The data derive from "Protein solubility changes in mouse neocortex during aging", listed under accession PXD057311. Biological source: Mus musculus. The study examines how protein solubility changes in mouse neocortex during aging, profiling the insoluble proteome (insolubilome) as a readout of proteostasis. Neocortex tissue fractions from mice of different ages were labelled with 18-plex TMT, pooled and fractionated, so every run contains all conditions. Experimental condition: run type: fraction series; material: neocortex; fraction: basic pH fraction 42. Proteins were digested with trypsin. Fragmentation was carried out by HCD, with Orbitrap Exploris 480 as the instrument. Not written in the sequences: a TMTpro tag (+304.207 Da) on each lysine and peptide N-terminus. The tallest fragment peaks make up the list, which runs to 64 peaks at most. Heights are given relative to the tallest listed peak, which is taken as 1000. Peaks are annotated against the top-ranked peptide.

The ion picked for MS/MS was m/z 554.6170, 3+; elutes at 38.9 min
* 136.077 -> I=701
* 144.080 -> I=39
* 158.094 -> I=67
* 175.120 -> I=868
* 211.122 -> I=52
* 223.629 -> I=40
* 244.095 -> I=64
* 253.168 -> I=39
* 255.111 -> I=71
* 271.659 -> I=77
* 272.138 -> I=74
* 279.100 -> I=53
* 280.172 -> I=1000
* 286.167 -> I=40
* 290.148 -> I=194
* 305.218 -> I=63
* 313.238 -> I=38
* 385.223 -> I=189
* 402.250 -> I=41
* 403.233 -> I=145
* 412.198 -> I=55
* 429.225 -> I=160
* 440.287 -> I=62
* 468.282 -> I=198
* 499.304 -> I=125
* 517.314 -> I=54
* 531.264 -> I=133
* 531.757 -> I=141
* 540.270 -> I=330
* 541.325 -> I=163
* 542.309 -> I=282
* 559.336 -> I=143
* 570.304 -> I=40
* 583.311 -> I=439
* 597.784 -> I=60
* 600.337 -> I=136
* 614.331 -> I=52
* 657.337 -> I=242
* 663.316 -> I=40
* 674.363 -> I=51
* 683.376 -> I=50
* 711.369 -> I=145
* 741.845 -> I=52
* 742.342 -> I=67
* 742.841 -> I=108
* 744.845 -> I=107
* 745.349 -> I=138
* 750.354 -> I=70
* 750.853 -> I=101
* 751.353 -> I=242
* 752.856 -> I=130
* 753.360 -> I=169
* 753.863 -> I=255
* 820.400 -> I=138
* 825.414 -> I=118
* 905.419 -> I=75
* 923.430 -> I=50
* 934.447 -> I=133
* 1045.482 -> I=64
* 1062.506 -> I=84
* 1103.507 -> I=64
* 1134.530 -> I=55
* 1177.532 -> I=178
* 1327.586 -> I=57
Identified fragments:
ion	m/z
y1+ +R	175.120
y2+ +D	290.148
y3++ +R	223.629
y4+ +I	559.336
y4++	280.172
y5+ +D	674.363
y8++ +QNY	540.270
y9++ +D	597.784
b1+ +Y	468.282
b2+ +D	583.311
b3+ +Q	711.369
b4+ +N	825.414
b6+ +YD	1103.507
y1-NH3+	158.094
y2-H2O+	272.138
y3-NH3+	429.225
y4-H2O+	541.325
y4-NH3+	542.309
y4-NH3++	271.659
y5-NH3+	657.337
y6-NH3+	820.400
y7-NH3+	934.447
y8-NH3+	1062.506
y8-H2O++	531.264
y8-NH3++	531.757
y9-NH3+	1177.532
a1+	440.287
a3+	683.376
int. DQ	244.095
int. YD	279.100
int. DIR	385.223
immonium Y	136.077
tag ion	305.218
Top hit: YDQNYDIRDR
Conf.: confident
Modified residues: only the fixed ones; Elemental formula: C65[13C]7H109N19[15N]2O24; Mass error: +9.7 ppm; Bonds covered: 9 of 9; Precursor neutral mass: 1660.829 Da